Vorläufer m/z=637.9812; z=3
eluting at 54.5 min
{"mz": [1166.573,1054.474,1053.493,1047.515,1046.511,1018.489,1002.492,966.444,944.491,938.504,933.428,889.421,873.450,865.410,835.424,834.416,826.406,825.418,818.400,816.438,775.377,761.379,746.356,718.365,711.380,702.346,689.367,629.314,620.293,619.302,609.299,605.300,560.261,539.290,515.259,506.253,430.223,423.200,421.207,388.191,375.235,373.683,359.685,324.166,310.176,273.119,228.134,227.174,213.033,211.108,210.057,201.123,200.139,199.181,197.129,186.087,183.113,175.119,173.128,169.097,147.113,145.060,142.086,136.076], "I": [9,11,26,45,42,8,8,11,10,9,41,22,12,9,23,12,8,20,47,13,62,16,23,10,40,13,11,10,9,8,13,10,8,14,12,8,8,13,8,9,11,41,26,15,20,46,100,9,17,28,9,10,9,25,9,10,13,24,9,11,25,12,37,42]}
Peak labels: 136.076 -> Imm-Y; 147.113 -> y1; 211.108 -> y3-NH3^2; 310.176 -> y2; 324.166 -> b2; 373.683 -> b6^2; 421.207 -> y3-NH3; 423.200 -> HGVE internal; 430.223 -> b7^2; 515.259 -> b9-H2O^2; 539.290 -> y4; 609.299 -> b5; 702.346 -> y5; 718.365 -> a6; 746.356 -> b6; 865.410 -> y6; 966.444 -> y7; 1047.515 -> b9; 1053.493 -> y8; 1166.573 -> y9
Hits:
1. K[+58.0055]HGVEHLSTYYTQYK [75%]
Observed mass: 1910.922 Da

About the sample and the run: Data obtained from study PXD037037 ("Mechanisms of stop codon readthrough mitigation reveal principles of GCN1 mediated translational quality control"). Species in the dataset: Caenorhabditis elegans and Homo sapiens. Digestion was done with trypsin. These are HCD spectra acquired on Q Exactive HF.